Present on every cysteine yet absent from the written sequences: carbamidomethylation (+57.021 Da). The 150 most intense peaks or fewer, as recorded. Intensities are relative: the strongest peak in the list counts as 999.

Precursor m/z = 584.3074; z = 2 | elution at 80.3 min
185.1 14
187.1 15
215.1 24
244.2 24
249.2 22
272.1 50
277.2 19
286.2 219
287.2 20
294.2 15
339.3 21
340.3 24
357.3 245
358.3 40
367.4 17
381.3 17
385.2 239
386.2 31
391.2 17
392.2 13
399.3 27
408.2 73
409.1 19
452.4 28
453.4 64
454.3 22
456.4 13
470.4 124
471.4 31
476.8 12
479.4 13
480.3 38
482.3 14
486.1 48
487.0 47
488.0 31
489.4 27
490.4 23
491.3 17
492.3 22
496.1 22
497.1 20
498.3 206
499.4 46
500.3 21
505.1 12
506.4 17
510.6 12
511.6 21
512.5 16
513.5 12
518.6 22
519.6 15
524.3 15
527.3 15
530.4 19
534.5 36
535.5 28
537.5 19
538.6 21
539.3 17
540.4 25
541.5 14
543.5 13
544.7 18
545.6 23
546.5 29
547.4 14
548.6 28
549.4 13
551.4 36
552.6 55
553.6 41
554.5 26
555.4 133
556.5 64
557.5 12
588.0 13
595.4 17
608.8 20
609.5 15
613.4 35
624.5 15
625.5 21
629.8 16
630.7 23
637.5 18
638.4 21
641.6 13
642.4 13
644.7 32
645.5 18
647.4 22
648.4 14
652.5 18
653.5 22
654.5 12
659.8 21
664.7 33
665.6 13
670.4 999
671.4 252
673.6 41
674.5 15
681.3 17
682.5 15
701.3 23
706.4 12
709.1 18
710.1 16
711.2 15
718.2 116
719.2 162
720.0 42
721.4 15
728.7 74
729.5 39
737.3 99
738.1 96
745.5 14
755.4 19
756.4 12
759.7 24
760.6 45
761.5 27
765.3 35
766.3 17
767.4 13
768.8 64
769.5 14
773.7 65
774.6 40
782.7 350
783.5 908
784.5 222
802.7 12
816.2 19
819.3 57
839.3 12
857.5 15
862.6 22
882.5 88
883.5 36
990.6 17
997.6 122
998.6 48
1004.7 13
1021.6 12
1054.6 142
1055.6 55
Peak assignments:
- 670.4: y(5)+
- 783.5: y(6)+
- 671.4: y(5)+ iso1
- 357.3: a(4)+
- 385.2: b(4)+
- 784.5: y(6)+ iso1
- 286.2: b(3)+
- 498.3: b(5)+
- 1054.6: y(9)+
- 555.4: y(4)+
- 470.4: a(5)+
- 997.6: y(8)+
- 882.5: y(7)+
- 408.2: y(3)+
- 556.5: y(4)+ iso1
- 1055.6: y(9)+ iso1
- 998.6: y(8)+ iso1
- 760.6: b(7)+
- 480.3: b(5)-H2O+
- 883.5: y(7)+ iso1
- 613.4: b(6)+
- 386.2: b(4)+ iso1
- 761.5: b(7)+ iso1
- 409.1: y(3)+ iso1
ID: IGDVIN[Deamidated]FNFK
Posterior probability: 0.98
Mods: deamidation on N6; Molecular formula: C55H82N12O16; Error: +2.6 ppm; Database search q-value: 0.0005; Precursor neutral mass: 1166.600 Da

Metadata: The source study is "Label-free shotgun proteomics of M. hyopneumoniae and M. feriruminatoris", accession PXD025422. Species in the dataset: Mesomycoplasma hyopneumoniae 232 and Mycoplasma feriruminatoris. Proteins were cut into peptides with trypsin. These are CID spectra acquired on LTQ Orbitrap Velos. MS2 resolution: low (0.5 m/z tolerance).